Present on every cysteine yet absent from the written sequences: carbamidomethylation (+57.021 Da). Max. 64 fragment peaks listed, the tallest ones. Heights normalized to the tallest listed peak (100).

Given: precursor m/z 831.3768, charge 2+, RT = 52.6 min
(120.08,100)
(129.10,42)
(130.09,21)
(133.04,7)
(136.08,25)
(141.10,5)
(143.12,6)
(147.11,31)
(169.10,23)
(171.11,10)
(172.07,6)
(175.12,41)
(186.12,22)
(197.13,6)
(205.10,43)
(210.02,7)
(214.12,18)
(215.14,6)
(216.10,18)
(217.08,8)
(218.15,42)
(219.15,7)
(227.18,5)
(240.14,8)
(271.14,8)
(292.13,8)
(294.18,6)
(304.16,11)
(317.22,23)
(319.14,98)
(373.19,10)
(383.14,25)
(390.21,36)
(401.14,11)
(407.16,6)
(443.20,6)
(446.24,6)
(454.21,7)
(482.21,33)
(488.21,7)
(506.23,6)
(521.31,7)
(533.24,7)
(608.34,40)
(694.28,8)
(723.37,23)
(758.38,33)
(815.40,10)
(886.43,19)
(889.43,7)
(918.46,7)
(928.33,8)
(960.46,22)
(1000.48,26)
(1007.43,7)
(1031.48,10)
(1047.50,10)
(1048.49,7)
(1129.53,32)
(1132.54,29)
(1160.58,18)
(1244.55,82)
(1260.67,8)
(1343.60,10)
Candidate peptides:
* FGNVDENYDSGFVAK (secure)
Matched intensity: 61% | Source protein: Uncharacterized protein (PANT1444_LOCUS5053, A0A7S0E908) | Protein's organism: Phaeocystis antarctica
Interpreted peaks: immonium F 120.08, y1-H2O 129.10, y1-NH3 130.09, immonium Y 136.08, int(VA-CO) 143.12, y1 147.11, int(VA) 171.11, int(GN) 172.07, int(NV-CO) 186.12, b2 205.10, int(NV) 214.12, y2 218.15, int(GNV) 271.14, int(SGF) 292.13, y3 317.22, b3 319.14, int(ENY) 407.16, y5 521.31, b5 533.24, y6 608.34, y7 723.37, y8 886.43, y9 1000.48, y10 1129.53, y11 1244.55, y12 1343.60

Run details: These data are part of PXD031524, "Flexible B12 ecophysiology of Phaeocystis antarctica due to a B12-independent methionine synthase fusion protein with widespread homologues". This sample is of Phaeocystis antarctica origin. Protease used: trypsin. Measured on Q Exactive.